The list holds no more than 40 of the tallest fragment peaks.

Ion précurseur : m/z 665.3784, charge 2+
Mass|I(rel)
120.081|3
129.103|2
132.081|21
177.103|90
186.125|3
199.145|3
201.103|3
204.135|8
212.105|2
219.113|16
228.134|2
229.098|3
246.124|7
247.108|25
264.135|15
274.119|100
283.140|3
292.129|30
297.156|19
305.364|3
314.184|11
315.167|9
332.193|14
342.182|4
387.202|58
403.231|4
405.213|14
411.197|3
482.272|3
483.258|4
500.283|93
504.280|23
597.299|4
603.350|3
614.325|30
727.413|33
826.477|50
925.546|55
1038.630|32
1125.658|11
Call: (cam)-FSIVVLNPAQGK - 0.85
Modified residues: carbamidomethylation on the N-terminus
Chemical formula: C61H100N16O17
Precursor error: -2.2 ppm
Explained intensity: 89%
Peak annotations:
imm. F: 120.081
y1-H2O: 129.103
a1: 177.103
y2-H2O: 186.125
int. VV: 199.145
y2: 204.135
int. NP: 212.105
int. LN: 228.134
a2: 264.135
b2-H2O: 274.119
int. NPA: 283.140
b2: 292.129
int. PAQ: 297.156
y3-H2O: 314.184
y3-NH3: 315.167
y3: 332.193
b3-H2O: 387.202
y4: 403.231
b3: 405.213
int. NPAQ: 411.197
y5-NH3: 483.258
y5: 500.283
b4: 504.280
y6-NH3: 597.299
b5: 603.350
y6: 614.325
y7: 727.413
y8: 826.477
y9: 925.546
y10: 1038.630
y11: 1125.658

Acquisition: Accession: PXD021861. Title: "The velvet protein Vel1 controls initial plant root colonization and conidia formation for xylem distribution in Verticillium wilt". Taxonomy: Verticillium dahliae JR2. Conditions of this sample: strain: JR2; material: mycelium; medium: potato dextrose medium; time: 72 h growth; extract: GFP-Trap affinity pull-down. Protein cleavage by trypsin. Instrument used: Q Exactive HF. Fragment m/z values are singly charged equivalents where a charge could be assigned, and as recorded otherwise.